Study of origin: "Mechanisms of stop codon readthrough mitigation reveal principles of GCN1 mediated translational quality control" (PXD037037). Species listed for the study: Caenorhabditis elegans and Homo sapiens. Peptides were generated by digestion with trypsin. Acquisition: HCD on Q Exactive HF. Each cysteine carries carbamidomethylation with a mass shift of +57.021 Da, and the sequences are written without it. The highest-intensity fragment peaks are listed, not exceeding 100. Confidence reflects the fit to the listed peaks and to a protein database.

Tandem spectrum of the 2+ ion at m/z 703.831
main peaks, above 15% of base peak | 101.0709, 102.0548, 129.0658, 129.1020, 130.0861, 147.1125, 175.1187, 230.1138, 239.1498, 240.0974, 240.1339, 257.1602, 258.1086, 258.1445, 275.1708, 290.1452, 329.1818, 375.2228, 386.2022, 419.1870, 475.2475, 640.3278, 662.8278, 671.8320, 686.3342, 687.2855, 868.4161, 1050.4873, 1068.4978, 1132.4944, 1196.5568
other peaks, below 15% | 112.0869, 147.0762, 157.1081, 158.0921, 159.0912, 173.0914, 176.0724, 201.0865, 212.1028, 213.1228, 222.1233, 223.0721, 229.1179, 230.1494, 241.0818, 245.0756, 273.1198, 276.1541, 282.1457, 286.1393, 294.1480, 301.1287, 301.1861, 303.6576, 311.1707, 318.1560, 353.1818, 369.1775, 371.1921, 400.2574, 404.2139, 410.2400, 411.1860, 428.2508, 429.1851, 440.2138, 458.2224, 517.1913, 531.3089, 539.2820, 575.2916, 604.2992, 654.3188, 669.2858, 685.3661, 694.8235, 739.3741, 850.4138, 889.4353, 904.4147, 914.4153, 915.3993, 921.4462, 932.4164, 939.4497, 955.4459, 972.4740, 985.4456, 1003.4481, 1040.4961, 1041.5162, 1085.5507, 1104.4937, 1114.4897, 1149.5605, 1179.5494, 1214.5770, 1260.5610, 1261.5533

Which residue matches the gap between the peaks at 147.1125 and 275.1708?
The step is 128.0583; glutamine (Q) has residue mass 128.0586 and matches it.

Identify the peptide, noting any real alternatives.
EQLM[+15.9949]REEAEQK, 0.99

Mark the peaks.
y(1)-H2O = 129.1020, y(2)-NH3 = 258.1445, y(1) = 147.1125, parent-CH4SO(2+) = 671.8320, b(9)-CH4SO = 1068.4978, y(2) = 275.1708, y(2)-H2O = 257.1602, y(1)-NH3 = 130.0861, b(2)-H2O = 240.0974, b(9) = 1132.4944, a(1) = 102.0548, b(2) = 258.1086, immonium Q = 101.0709, y(3)-H2O = 386.2022, b(10)-CH4SO = 1196.5568, y(4) = 475.2475, b(7)-CH4SO = 868.4161, a(2) = 230.1138, b(8)-CH4SO = 939.4497, b(3)-H2O = 353.1818, b(7) = 932.4164, b(8) = 1003.4481, parent-H2O(2+) = 694.8235, b(9)-H2O = 1114.4897, y(8)-CH4SO = 972.4740, b(10) M+1 = 1261.5533, b(2)-NH3 = 241.0818, b(8)-H2O = 985.4456, y(3) = 404.2139, b(7)-H2O = 914.4153, y(4)-NH3 = 458.2224, y(5) = 604.2992, b(10) = 1260.5610, a(9) = 1104.4937, b(6)-CH4SO = 739.3741, immonium R-NH3 = 112.0869, a(7) = 904.4147, b(3) = 371.1921, b(7)-NH3 = 915.3993, y(9)(2+) = 575.2916, y(7) = 889.4353, y(9) = 1149.5605

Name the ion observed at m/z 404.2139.
mz=404.2139; ion=y(3); description=the last 3 residues (EQK), charge 1+

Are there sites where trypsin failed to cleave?
Cleavage did not occur after R5; the total is 1.